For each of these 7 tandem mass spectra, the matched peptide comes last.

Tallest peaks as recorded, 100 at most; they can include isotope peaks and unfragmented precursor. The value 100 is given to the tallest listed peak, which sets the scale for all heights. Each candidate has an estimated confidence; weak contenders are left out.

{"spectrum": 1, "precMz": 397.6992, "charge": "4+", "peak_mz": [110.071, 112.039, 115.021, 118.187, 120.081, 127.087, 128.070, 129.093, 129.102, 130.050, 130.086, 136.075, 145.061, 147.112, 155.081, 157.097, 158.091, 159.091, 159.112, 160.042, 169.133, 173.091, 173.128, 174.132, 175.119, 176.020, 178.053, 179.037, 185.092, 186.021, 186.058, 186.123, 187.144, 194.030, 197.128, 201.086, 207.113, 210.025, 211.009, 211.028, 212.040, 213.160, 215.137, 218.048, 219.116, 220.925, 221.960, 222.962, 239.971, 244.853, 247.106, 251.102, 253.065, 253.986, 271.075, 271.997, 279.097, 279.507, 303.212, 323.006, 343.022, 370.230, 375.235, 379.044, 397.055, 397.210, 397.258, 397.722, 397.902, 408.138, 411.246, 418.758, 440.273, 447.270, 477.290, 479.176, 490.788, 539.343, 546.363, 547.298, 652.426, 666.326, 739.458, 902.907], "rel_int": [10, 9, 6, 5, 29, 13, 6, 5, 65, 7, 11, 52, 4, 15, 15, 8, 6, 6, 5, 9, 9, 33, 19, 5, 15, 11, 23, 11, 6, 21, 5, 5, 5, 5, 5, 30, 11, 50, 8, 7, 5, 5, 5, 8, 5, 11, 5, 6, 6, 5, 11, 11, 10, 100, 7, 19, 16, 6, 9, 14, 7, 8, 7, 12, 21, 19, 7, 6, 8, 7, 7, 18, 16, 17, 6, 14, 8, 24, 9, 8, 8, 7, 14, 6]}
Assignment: AEYDESGPSIVHRK (prob. 0.99)
Intensity explained: 33%
Backbone bonds with an ion: 11 of 13
Peak identities:
110.071  Imm-H
129.102  y1-H2O
130.086  y1-NH3
136.075  Imm-Y
147.112  y1
173.091  a2
201.086  b2
279.507  y7+++
303.212  y2
370.230  y6++
408.138  int EYD
418.758  y7++
440.273  y3
447.270  y8++
479.176  b4
490.788  y9++
539.343  y4
652.426  y5
739.458  y6

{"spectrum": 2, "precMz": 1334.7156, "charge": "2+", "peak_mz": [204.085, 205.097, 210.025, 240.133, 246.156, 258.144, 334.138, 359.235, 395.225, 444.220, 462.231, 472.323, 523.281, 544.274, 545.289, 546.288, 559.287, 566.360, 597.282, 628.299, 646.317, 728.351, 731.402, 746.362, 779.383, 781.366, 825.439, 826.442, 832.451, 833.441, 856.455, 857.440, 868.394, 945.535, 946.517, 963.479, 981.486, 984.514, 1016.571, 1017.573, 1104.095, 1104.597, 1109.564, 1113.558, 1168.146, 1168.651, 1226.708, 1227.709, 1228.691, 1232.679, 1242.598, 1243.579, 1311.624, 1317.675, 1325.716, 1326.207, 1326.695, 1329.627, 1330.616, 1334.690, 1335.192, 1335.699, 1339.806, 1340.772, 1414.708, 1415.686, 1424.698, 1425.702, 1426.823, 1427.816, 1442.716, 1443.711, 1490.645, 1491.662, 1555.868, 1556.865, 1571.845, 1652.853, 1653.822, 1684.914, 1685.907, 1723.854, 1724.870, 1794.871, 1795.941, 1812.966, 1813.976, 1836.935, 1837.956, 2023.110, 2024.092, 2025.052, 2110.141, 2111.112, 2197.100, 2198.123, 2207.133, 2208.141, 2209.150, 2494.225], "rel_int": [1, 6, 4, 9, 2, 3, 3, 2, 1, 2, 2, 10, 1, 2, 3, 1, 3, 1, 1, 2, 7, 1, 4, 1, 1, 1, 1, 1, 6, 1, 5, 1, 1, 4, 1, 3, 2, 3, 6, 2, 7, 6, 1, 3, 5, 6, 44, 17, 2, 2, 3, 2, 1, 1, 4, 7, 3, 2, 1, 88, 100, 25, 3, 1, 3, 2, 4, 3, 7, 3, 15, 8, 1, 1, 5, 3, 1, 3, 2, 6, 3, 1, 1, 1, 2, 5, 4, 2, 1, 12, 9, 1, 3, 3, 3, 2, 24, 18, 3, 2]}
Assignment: GFEKPSPIQEESIPIALTGSDILAR (prob. 0.99)
Intensity explained: 44%
Backbone bonds with an ion: 17 of 24
Peak identities:
205.097  b2
240.133  int EK-H2O
246.156  y2
258.144  int EK
334.138  b3
395.225  int PSPI
444.220  b4-H2O
462.231  b4
472.323  y4
559.287  b5
646.317  b6
731.402  y7
832.451  y8
856.455  b8
945.535  y9
984.514  b9
1016.571  y10
1017.573  y10 isotope
1104.095  y21++
1104.597  y21++ isotope
1113.558  b10
1168.146  y22++
1168.651  y22++ isotope
1226.708  y12
1227.709  y12 isotope
1242.598  b11
1311.624  b12-H2O
1325.716  p-H2O++
1326.207  p-H2O++ isotope
1329.627  b12
1424.698  b13-H2O
1425.702  b13-H2O isotope
1426.823  y14
1427.816  y14 isotope
1442.716  b13
1443.711  b13 isotope
1555.868  y15
1556.865  y15 isotope
1652.853  b15
1684.914  y16
1685.907  y16 isotope
1795.941  y17-NH3
1812.966  y17
1813.976  y17 isotope
2023.110  y19
2110.141  y20
2197.100  b21

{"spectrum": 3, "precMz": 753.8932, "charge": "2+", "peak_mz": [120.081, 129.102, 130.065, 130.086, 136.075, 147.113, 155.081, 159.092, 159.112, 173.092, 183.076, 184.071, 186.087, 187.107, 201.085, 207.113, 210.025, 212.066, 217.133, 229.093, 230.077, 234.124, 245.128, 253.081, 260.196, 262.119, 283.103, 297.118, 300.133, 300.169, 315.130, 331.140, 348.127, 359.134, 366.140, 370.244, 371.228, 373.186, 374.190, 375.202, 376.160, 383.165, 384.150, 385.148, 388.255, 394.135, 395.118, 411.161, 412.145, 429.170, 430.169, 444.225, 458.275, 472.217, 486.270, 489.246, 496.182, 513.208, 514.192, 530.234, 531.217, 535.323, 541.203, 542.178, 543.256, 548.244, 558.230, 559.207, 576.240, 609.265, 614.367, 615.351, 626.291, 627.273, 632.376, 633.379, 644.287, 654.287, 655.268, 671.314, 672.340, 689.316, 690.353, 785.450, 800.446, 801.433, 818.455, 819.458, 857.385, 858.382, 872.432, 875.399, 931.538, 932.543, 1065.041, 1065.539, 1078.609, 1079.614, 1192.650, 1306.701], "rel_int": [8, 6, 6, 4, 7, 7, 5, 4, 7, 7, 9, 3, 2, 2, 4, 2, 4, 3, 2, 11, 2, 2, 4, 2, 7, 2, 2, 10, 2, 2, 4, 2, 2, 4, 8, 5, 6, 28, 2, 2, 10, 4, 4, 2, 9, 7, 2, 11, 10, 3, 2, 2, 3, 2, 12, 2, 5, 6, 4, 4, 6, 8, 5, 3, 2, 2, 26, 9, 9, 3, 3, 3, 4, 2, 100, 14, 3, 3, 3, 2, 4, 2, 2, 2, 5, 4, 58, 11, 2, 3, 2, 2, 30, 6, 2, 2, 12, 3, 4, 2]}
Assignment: EANNFLWPFQLK (prob. 0.99)
Intensity explained: 76%
Backbone bonds with an ion: 10 of 11
Peak identities:
120.081  Imm-F
129.102  y1-H2O
130.086  y1-NH3
147.113  y1
159.092  Imm-W
173.092  a2
183.076  b2-H2O
186.087  int AN
201.085  b2
217.133  int PF-CO
229.093  int NN
234.124  int NF-CO
245.128  int PF
260.196  y2
262.119  int NF
297.118  b3-H2O
300.169  int LW
315.130  b3
370.244  y3-H2O
371.228  y3-NH3
373.186  int PFQ
374.190  int PFQ isotope
375.202  int NFL
376.160  int NNF
388.255  y3
411.161  b4-H2O
412.145  b4-NH3
429.170  b4
430.169  b4 isotope
486.270  int PFQL
489.246  int NNFL
535.323  y4
548.244  a5
558.230  b5-H2O
559.207  b5-NH3
576.240  b5
615.351  y5-NH3
632.376  y5
633.379  y5 isotope
671.314  b6-H2O
689.316  b6
801.433  y6-NH3
818.455  y6
819.458  y6 isotope
857.385  b7-H2O
858.382  b7-NH3
875.399  b7
931.538  y7
932.543  y7 isotope
1078.609  y8
1079.614  y8 isotope
1192.650  y9
1306.701  y10

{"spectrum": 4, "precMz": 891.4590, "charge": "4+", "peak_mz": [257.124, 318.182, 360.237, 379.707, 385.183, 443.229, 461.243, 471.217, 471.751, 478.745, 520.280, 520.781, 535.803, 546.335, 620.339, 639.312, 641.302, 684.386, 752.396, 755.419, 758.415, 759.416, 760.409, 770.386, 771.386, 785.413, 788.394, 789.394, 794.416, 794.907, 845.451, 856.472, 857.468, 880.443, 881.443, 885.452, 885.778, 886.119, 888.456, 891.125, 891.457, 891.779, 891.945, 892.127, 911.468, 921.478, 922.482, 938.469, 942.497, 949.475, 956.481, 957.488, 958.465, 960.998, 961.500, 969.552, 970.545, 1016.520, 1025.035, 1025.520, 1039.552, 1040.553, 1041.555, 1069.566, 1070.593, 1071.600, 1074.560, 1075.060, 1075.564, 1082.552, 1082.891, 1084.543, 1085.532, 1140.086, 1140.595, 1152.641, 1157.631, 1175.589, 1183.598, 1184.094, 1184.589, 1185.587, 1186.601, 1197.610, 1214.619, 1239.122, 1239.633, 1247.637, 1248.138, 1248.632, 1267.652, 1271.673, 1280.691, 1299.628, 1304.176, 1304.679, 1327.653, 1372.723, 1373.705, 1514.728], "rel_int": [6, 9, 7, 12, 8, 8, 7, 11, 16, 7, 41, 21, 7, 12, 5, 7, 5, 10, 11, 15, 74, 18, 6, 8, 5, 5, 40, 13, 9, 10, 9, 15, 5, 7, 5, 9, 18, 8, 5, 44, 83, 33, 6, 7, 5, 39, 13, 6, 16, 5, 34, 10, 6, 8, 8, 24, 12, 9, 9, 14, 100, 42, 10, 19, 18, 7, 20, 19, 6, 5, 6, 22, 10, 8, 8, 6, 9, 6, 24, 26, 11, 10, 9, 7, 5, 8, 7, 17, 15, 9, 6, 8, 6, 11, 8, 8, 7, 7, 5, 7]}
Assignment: LGFPGTTNPAIQSMVQQQQQQQLPPPQSETRK (prob. 0.99)
Intensity explained: 56%
Backbone bonds with an ion: 16 of 31
Peak identities:
257.124  int QQ
318.182  b3
385.183  int QQQ
471.217  int PGTTN
471.751  y8++
520.280  y9++
520.781  y9++ isotope
620.339  y5
760.409  y13-NH3++
770.386  b8-H2O
771.386  b8-H2O isotope
788.394  b8
789.394  b8 isotope
845.451  y7
885.452  b9
888.456  y15-NH3++
891.457  p++++
938.469  b10-H2O
942.497  y8
956.481  b10
957.488  b10 isotope
960.998  y16++
961.500  y16++ isotope
1016.520  y17-NH3++
1025.035  y17++
1039.552  y9
1040.553  y9 isotope
1041.555  y9 2nd isotope
1069.566  b11
1074.560  y18++
1075.060  y18++ isotope
1075.564  y18++ 2nd isotope
1082.552  y29+++
1082.891  y29+++ isotope
1140.086  y19++
1140.595  y19++ isotope
1152.641  y10
1183.598  y20++
1184.094  y20++ isotope
1184.589  y20++ 2nd isotope
1197.610  b12
1239.122  y21-NH3++
1239.633  y21-NH3++ isotope
1247.637  y21++
1248.138  y21++ isotope
1248.632  y21++ 2nd isotope
1267.652  b13-NH3
1280.691  y11
1304.176  y22++
1304.679  y22++ isotope

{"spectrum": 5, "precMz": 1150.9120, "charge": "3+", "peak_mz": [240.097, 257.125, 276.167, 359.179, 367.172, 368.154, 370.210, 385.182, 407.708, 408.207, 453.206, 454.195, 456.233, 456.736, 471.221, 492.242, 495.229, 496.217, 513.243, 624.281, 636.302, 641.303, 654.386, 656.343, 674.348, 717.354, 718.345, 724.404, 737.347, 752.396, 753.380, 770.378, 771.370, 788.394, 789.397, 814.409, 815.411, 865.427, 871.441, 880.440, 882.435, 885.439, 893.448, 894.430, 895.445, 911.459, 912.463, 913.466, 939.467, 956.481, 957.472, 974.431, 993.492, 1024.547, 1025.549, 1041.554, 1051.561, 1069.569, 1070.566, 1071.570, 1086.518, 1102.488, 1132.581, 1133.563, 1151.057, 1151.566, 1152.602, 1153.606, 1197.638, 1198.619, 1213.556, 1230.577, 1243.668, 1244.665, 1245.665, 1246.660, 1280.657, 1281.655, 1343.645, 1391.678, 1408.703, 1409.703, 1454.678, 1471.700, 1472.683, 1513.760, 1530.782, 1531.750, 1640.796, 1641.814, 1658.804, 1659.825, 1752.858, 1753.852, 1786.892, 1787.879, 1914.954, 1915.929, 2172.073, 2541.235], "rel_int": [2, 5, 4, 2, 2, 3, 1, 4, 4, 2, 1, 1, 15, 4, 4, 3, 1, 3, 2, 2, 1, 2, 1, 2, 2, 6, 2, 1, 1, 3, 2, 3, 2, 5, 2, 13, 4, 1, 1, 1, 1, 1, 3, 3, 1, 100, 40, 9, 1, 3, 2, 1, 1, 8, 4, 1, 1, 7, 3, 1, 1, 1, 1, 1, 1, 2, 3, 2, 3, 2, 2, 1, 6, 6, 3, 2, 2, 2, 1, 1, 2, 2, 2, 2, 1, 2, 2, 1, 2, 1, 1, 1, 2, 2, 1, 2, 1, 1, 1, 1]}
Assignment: LGFPGTTNPAIQSM(ox)VQQQQQQQLPPPQSETR (prob. 0.99)
Intensity explained: 77%
Backbone bonds with an ion: 20 of 30
Peak identities:
257.125  int QQ
276.167  y2
359.179  y6++
370.210  int QQL
385.182  int QQQ
407.708  y7++
408.207  y7++ isotope
456.233  y8++
456.736  y8++ isotope
471.221  int PGTTN
492.242  y4
513.243  int QQQQ
636.302  int PPPQSE
656.343  b7-H2O
674.348  b7
717.354  y6
770.378  b8-H2O
771.370  b8-NH3
788.394  b8
789.397  b8 isotope
814.409  y7
815.411  y7 isotope
885.439  b9
893.448  y8-H2O
894.430  y8-NH3
911.459  y8
912.463  y8 isotope
913.466  y8 2nd isotope
939.467  b10-NH3
956.481  b10
1024.547  y9
1025.549  y9 isotope
1051.561  b11-H2O
1069.569  b11
1070.566  b11 isotope
1071.570  b11 2nd isotope
1152.602  y10
1153.606  y10 isotope
1197.638  b12
1280.657  y11
1281.655  y11 isotope
1391.678  y12-NH3
1408.703  y12
1409.703  y12 isotope
1513.760  b15-NH3
1530.782  b15
1640.796  y29++
1658.804  b16
1786.892  b17
1914.954  b18

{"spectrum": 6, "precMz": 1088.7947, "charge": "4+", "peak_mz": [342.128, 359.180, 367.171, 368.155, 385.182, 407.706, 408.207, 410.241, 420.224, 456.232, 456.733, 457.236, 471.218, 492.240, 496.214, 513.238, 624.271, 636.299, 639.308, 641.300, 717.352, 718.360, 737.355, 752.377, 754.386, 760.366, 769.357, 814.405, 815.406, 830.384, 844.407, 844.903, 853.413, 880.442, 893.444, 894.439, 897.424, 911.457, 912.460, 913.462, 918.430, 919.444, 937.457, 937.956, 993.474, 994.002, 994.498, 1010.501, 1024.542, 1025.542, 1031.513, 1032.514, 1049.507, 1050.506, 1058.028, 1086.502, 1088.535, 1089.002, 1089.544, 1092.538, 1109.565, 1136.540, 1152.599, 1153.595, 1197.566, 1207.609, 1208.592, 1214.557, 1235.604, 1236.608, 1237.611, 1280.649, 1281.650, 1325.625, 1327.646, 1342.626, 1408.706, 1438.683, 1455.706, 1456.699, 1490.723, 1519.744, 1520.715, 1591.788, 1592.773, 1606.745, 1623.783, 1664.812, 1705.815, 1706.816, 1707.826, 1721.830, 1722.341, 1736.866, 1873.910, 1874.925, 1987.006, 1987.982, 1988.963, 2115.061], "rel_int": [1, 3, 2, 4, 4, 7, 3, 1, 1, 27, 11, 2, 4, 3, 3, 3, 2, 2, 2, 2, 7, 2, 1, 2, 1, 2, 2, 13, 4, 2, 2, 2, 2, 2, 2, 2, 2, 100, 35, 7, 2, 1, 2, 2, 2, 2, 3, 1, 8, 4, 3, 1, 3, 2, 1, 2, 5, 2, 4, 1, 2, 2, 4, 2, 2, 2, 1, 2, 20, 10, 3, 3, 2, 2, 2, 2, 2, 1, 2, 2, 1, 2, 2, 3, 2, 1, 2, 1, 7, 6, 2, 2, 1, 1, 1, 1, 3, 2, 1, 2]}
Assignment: VSPEDAYRLGFPGTTNPAIQSMVQQQQQQQLPPPQSETR (prob. 0.99)
Intensity explained: 82%
Backbone bonds with an ion: 17 of 38
Peak identities:
342.128  int PED
359.180  y6++
385.182  int QQQ
407.706  y7++
408.207  y7++ isotope
410.241  int PAIQ
420.224  int PPPQ
456.232  y8++
456.733  y8++ isotope
457.236  y8++ 2nd isotope
471.218  int PGTTN
492.240  y4
513.238  int QQQQ
636.299  int PPPQSE
717.352  y6
718.360  y6 isotope
737.355  b14-NH3++
814.405  y7
815.406  y7 isotope
844.407  b16-H2O++
844.903  b16-H2O++ isotope
853.413  b16++
893.444  y8-H2O
894.439  y8-NH3
911.457  y8
912.460  y8 isotope
913.462  y8 2nd isotope
918.430  b8
937.457  b18++
937.956  b18++ isotope
994.002  b19++
994.498  b19++ isotope
1024.542  y9
1025.542  y9 isotope
1031.513  b9
1032.514  b9 isotope
1049.507  b20-NH3++
1058.028  b20++
1092.538  b21-H2O++
1152.599  y10
1153.595  y10 isotope
1207.609  a11
1235.604  b11
1236.608  b11 isotope
1237.611  b11 2nd isotope
1280.649  y11
1281.650  y11 isotope
1408.706  y12
1490.723  b14
1519.744  y13-NH3
1591.788  b15
1623.783  y29-H2O++
1705.815  b16
1706.816  b16 isotope
1707.826  b16 2nd isotope
1873.910  b18
1874.925  b18 isotope
1987.006  b19
2115.061  b20

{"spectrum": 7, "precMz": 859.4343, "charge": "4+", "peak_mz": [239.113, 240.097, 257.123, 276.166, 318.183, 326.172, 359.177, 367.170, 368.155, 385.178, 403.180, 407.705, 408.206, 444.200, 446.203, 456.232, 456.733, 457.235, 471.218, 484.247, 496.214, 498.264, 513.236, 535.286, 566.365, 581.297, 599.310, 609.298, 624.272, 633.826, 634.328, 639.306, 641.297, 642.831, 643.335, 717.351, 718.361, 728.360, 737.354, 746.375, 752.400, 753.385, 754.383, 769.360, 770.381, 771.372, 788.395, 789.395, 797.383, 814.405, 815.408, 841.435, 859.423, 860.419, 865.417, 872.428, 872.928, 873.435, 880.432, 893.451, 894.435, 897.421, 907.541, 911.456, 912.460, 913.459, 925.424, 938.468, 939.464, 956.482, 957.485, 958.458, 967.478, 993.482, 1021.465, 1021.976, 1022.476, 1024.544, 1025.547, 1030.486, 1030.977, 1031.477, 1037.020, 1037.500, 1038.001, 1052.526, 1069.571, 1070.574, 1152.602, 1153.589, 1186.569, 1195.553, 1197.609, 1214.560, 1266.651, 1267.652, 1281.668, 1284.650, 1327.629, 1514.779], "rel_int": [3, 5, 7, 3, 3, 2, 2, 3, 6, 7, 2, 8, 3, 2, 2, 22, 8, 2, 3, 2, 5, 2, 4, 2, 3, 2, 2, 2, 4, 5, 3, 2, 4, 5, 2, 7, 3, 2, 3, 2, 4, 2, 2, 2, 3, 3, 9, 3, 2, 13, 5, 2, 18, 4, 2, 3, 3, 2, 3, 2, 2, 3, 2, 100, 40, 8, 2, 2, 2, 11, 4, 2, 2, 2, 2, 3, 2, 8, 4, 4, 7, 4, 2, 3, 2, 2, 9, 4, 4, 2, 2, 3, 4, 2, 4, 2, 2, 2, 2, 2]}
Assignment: LGFPGTTNPAIQSMVQQQQQQQLPPPQSETR (prob. 0.99)
Intensity explained: 64%
Backbone bonds with an ion: 13 of 30
Peak identities:
257.123  int QQ
276.166  y2
318.183  b3
359.177  y6++
407.705  y7++
408.206  y7++ isotope
446.203  int QSMV
456.232  y8++
456.733  y8++ isotope
457.235  y8++ 2nd isotope
471.218  int PGTTN
484.247  int VQQQ
498.264  int QQQL
717.351  y6
718.361  y6 isotope
770.381  b8-H2O
771.372  b8-NH3
788.395  b8
789.395  b8 isotope
797.383  y7-NH3
814.405  y7
815.408  y7 isotope
893.451  y8-H2O
894.435  y8-NH3
911.456  y8
912.460  y8 isotope
913.459  y8 2nd isotope
938.468  b10-H2O
939.464  b10-H2O isotope
956.482  b10
957.485  b10 isotope
1024.544  y9
1025.547  y9 isotope
1052.526  b11-NH3
1069.571  b11
1070.574  b11 isotope
1152.602  y10
1197.609  b12
1266.651  b13-H2O
1267.652  b13-H2O isotope
1284.650  b13
1514.779  b15

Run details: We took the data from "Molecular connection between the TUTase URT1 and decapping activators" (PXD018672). Organism: Arabidopsis thaliana. Digestion of the proteins employed trypsin.